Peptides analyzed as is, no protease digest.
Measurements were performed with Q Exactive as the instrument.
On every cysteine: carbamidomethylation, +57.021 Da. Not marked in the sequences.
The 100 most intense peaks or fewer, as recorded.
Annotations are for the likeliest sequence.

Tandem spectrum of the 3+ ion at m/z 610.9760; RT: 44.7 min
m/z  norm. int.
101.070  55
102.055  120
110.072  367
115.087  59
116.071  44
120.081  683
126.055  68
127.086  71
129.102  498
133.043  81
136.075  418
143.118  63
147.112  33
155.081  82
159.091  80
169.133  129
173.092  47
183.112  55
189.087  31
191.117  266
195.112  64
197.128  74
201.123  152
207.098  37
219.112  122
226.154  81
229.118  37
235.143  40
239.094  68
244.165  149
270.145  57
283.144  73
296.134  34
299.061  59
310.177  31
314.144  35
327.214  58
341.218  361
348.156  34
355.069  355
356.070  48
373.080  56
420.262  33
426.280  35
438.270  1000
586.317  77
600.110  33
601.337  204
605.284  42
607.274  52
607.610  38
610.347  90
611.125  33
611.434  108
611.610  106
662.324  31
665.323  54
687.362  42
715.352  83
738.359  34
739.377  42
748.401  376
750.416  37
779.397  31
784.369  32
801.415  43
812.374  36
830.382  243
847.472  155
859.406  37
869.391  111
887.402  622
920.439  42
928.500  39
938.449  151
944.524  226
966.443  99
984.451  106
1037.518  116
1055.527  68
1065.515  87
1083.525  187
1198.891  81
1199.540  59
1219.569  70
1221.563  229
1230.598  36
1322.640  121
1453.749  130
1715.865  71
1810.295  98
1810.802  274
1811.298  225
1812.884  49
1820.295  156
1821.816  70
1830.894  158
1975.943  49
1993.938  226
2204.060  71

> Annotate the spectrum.
- 147.112: y1
- 244.165: y2
- 341.218: y3
- 438.270: y4
- 601.337: y5
- 748.401: y6
- 847.472: y7
- 944.524: y8
- 327.214: b3
- 426.280: b4
- 586.317: b5
- 715.352: b6
- 830.382: b7
- 887.402: b8
- 984.451: b9
- 1083.525: b10
- 1230.598: b11
- 129.102: y1-H2O
- 226.154: y2-H2O
- 420.262: y4-H2O
- 812.374: b7-H2O
- 869.391: b8-H2O
- 966.443: b9-H2O
- 1065.515: b10-H2O
- 143.118: a2
- 687.362: a6
- 859.406: a8
- 1055.527: a10
- 127.086: int. GP-CO
- 155.081: int. GP
- 169.133: int. PV-CO
- 195.112: int. PP
- 197.128: int. PV
- 102.055: immonium E
- 120.081: immonium F
- 133.043: immonium C(cam)
- 136.075: immonium Y

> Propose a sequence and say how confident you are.
1) GLRVCEDGPVFYPPPK, 0.99

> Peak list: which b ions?
b3, b4, b5, b6, b7, b8, b9, b10 and b11.

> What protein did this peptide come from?
Ribonuclease T2 (RNASET2, O00584), residues 237 to 252.

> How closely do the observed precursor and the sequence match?
Computed m/z 610.9784, giving -4.0 ppm error.